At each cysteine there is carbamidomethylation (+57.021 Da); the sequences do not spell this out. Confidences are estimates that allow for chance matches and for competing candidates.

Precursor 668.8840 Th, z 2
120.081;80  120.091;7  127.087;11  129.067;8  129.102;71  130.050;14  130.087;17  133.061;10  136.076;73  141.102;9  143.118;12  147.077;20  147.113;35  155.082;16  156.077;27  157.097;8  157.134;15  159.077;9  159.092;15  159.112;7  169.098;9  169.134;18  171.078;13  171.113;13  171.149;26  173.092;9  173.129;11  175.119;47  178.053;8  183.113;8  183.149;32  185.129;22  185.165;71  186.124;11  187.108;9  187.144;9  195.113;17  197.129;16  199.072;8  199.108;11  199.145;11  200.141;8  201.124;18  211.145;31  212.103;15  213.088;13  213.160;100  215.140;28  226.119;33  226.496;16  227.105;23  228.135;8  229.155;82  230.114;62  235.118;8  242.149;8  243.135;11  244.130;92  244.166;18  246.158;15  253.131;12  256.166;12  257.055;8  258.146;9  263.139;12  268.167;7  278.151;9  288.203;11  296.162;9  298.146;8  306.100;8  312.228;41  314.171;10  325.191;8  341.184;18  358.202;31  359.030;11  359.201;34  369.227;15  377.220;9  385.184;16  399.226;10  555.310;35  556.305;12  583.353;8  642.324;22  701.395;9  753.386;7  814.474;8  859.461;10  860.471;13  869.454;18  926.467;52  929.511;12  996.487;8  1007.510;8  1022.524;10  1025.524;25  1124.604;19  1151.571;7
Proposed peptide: VIVVGGGLSGLSAAH, probability 0.99
Chemical formula: C59H101N17O18
Share of listed intensity explained: 25%
Bond coverage: 8 of 14
Neutral mass: 1335.753 Da
Stretches of unproven order: V1-I2, G6-L8, S9-L11
Marked peaks: 156.077: y1 | 298.146: y3 | 385.184: y4 | 642.324: y7 | 869.454: y10 | 926.467: y11 | 1025.524: y12 | 1124.604: y13 | 213.160: b2 | 312.228: b3 | 1007.510: y12-H2O | 185.165: a2 | 212.103: internal SAA-H2O | 228.135: internal GGL | 230.114: internal SAA | 256.166: internal VVG | 258.146: internal GLS

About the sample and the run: The sample originates from Sporothrix sp. Enzymatic digestion was performed using trypsin. For these measurements the instrument was Orbitrap Exploris 480 and fragmentation was done by HCD.